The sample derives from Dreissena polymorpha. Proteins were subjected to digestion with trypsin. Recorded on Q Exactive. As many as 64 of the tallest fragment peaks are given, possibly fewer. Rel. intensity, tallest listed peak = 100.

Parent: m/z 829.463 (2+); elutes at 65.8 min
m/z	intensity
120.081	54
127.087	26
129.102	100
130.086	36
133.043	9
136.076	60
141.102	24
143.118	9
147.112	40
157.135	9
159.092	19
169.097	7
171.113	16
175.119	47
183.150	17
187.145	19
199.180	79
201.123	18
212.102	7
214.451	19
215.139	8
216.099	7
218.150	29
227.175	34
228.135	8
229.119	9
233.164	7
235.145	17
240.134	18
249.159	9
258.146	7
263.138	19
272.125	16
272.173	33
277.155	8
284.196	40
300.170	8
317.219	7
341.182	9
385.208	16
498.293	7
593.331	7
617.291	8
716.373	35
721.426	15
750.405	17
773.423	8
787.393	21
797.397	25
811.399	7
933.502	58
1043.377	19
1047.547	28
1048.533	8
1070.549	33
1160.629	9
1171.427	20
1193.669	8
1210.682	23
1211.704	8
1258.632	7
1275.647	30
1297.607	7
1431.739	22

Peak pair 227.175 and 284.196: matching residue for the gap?
The spacing comes out at 57.021. That corresponds to glycine (G), residue mass 57.021.

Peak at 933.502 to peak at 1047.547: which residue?
The match is asparagine (N): gap 114.045, residue mass 114.043.

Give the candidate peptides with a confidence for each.
IIGVDLNPDKFEVAK, near certain, 99%

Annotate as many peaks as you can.
120.08 (imm F) | 129.10 (y1-H2O) | 130.09 (y1-NH3) | 143.12 (internal IG-CO) | 147.11 (y1) | 171.11 (internal IG) | 199.18 (a2) | 201.12 (y2-NH3) | 212.10 (internal NP) | 218.15 (y2) | 227.18 (b2) | 228.14 (internal LN) | 229.12 (internal DL) | 272.13 (internal GVD) | 284.20 (b3) | 317.22 (y3) | 341.18 (internal PDK) | 385.21 (internal IGVD) | 498.29 (b5) | 593.33 (y5) | 617.29 (internal PDKFE) | 716.37 (y13^2+) | 721.43 (y6) | 933.50 (y8) | 1047.55 (y9) | 1160.63 (y10) | 1258.63 (y11-NH3) | 1275.65 (y11) | 1431.74 (y13)

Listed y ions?
y1, y2, y3, y5, y6, y8, y9, y10, y11 and y13.

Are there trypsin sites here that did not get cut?
missed=1; after K10.

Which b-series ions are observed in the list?
b2, b3 and b5.